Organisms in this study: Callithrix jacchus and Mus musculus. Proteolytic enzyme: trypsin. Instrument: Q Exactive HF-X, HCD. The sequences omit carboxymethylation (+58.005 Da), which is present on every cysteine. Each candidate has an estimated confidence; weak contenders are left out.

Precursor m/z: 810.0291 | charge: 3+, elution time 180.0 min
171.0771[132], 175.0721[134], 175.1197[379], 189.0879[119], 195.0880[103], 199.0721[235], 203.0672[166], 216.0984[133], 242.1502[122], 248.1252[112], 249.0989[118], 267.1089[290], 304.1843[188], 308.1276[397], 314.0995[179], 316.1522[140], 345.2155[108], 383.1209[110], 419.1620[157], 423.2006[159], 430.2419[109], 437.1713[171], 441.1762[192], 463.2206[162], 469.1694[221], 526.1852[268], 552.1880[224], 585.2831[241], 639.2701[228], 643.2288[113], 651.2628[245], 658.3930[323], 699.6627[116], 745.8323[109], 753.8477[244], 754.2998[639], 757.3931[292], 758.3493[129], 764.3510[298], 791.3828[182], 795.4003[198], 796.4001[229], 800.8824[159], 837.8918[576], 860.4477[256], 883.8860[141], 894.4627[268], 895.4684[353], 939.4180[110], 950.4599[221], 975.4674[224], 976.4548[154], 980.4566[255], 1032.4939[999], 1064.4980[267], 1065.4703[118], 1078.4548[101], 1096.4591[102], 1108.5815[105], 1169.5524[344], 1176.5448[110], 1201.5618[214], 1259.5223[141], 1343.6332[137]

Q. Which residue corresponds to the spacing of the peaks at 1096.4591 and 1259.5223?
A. With a residue mass of 163.0633, tyrosine (Y) matches the gap of 163.0632.

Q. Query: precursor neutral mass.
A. Using (m/z − 1.00728) × 3, the mass is 2427.065 Da.

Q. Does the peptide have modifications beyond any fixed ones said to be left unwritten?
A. No.

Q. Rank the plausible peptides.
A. SDEHGIDPTGSYHGDSDLQLER - 0.99

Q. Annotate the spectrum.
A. 175.07: a2 | 175.12: y1 | 195.09: internal HG | 203.07: b2 | 242.15: internal LQ | 249.10: internal EH-H2O | 267.11: internal EH | 314.10: b3-H2O | 316.15: internal SDL | 423.20: internal HGID | 441.18: a4 | 469.17: b4 | 526.19: b5 | 585.28: y10^2 | 639.27: b6 | 658.39: y5 | 699.66: y19^3 | 754.30: b7 | 837.89: y15^2 | 860.45: y7 | 975.47: y8 | 980.46: y18^2 | 1032.49: y9 | 1078.45: b11-H2O | 1096.46: b11 | 1169.55: y10 | 1259.52: b12